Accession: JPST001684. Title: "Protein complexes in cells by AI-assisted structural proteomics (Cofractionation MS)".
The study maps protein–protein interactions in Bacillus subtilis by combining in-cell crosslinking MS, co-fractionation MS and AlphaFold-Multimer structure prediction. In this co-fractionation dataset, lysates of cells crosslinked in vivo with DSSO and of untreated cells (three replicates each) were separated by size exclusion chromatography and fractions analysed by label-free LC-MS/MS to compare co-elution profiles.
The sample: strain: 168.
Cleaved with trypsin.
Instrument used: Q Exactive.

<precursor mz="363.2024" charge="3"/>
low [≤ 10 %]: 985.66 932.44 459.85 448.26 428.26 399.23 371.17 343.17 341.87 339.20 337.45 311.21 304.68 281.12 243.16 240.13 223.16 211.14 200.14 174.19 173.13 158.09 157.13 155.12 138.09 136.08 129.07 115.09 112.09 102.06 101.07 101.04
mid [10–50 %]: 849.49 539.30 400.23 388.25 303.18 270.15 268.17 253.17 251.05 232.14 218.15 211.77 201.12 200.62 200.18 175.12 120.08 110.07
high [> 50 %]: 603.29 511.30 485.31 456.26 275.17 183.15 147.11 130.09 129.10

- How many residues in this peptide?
  The peptide has 10 residues.

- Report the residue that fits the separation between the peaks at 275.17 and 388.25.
  Here the gap is 113.08, a match for leucine or isoleucine (L/I) with its residue mass of 113.08.

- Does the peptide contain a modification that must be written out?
  Yes, this peptide has oxidation on M5.

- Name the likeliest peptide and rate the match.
  LREGM[+15.9949]PIGAK (high, 99%)

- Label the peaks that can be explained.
  147.11 is y1 | 218.15 is y2 | 275.17 is y3 | 138.09 is y3^2 | 388.25 is y4 | 485.31 is y5 | 243.16 is y5^2 | 399.23 is b3 | 456.26 is b4 | 603.29 is b5 | 129.10 is y1-H2O | 130.09 is y1-NH3 | 200.14 is y2-H2O | 201.12 is y2-NH3 | 253.17 is b2-NH3 | 539.30 is b5-CH4SO | 428.26 is a4 | 341.87 is p-CH4SO^3 | 101.07 is internal-GA-CO | 129.07 is internal-GA | 183.15 is internal-PI-CO | 211.14 is internal-PI | 268.17 is internal-PIG | 339.20 is internal-PIGA | 343.17 is internal-REG | 102.06 is imm. E | 112.09 is imm. R-NH3